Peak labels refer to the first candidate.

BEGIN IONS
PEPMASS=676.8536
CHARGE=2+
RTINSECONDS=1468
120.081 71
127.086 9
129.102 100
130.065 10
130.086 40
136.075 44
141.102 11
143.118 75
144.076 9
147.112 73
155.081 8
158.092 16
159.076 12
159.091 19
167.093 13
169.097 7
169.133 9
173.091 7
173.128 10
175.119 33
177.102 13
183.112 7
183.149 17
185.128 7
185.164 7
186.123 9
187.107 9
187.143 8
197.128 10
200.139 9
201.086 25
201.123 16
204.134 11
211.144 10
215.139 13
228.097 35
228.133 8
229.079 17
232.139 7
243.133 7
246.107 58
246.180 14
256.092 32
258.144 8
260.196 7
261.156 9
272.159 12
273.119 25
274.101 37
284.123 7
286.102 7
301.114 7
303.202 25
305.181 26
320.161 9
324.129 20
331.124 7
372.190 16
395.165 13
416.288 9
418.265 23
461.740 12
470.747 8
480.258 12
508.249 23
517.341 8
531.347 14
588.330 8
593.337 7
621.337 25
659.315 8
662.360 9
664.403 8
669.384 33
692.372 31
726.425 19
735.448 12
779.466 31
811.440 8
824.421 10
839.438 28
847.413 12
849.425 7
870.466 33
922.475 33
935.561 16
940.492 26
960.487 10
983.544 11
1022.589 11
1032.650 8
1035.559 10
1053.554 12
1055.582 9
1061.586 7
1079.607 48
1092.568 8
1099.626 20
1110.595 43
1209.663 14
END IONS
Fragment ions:
147.112 y1 +K
305.181 y3 +GT
418.265 y4 +L
531.347 y5 +L
779.466 y7 +TF
935.561 y9 +GV
1022.589 y10 +S
1079.607 y11 +G
274.101 b2 +SE[+57.0215]
331.124 b3 +G
129.102 y1-H2O
130.086 y1-NH3
1061.586 y11-H2O
256.092 b2-H2O
246.107 a2
258.144 int(GVT)
272.159 int(LGT)
120.081 immonium F
Candidate: SE[+57.0215]GSGVTFLLGTK
Confidence: 45%
Other contenders: [+57.0215]-SEGSGVTFLLGTK (25%); other (30%)
Same sequence; the site is what is uncertain.
Neutral mass: 1351.693 Da

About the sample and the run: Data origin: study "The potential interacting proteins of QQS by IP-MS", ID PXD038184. This sample is of Arabidopsis thaliana origin. Proteins were digested with trypsin. Fragmentation by HCD; spectra measured on LTQ.